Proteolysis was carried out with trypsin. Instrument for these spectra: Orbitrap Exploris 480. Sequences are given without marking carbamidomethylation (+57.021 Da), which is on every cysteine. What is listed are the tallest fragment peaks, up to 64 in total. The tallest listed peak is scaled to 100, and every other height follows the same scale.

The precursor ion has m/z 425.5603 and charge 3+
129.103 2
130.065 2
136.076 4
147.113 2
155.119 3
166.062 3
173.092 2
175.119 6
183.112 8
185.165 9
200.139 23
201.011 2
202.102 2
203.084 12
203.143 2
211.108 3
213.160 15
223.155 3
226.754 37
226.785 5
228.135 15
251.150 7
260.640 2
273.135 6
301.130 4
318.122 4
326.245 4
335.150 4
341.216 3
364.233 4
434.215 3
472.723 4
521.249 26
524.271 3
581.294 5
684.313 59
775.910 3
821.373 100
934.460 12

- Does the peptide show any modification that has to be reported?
  No.

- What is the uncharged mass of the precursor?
  The value is 1273.659 Da, the product of (m/z − 1.00728) and 3.

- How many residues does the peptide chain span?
  The peptide has 10 residues.

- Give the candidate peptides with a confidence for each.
  INLLHYSVCR
Posterior probability: 0.90
Next best: INILHYSVCR (prob. 0.10)
Leucine and isoleucine cannot be told apart here.

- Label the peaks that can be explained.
  821.373 -> y6+, 684.313 -> y5+, 521.249 -> y4+, 200.139 -> a2+, 228.135 -> b2+, 934.460 -> y7+, 251.150 -> int LH, 175.119 -> y1+, 273.135 -> int HY-CO, 581.294 -> y9++, 301.130 -> int HY, 364.233 -> int LLH, 136.076 -> immonium Y, 318.122 -> y2-NH3+, 335.150 -> y2+, 434.215 -> y3+, 341.216 -> b3+, 223.155 -> int LH-CO, 524.271 -> y8++, 211.108 -> b2-NH3+

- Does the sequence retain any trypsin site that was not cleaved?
  Missed cleavages: none.

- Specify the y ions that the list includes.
  y1, y2, y3, y4, y5, y6, y7, y8 and y9.

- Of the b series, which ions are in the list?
  b2 and b3.